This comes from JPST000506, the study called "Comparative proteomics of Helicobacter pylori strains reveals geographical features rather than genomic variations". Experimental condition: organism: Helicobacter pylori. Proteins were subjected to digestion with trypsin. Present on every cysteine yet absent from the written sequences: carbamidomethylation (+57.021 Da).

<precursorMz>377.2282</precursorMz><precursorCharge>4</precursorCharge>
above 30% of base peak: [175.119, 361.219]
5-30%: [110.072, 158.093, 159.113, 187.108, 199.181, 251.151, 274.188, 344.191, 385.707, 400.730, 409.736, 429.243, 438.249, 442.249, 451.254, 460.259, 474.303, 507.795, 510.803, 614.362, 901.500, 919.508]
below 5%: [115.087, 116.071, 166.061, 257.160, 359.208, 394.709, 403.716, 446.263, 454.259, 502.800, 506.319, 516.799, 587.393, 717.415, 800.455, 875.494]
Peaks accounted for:
175.12 → y1 +R
274.19 → y2 +V
361.22 → y3 +S
474.30 → y4 +I
587.39 → y5 +L
251.15 → b2 +IH
506.32 → b4 +RV
717.42 → b6 +PN
359.21 → b6 2+
409.74 → b7 2+ +T
919.51 → b8 +T
460.26 → b8 2+
516.80 → b9 2+ +L
158.09 → y1-NH3
257.16 → y2-NH3
344.19 → y3-NH3
800.46 → b7-H2O
400.73 → b7-H2O 2+
901.50 → b8-H2O
451.25 → b8-H2O 2+
507.80 → b9-H2O 2+
159.11 → SV-CO internal
187.11 → SV internal
110.07 → immonium H
Hits: {"IHRVPNTTLISVR": 0.99}
Modified residues: none | Molecular formula: C66H116N22O18 | Precursor mass error: -0.1 ppm | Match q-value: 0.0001 | Residues whose order the peaks leave open: I1-H2, R3-V4, P5-N6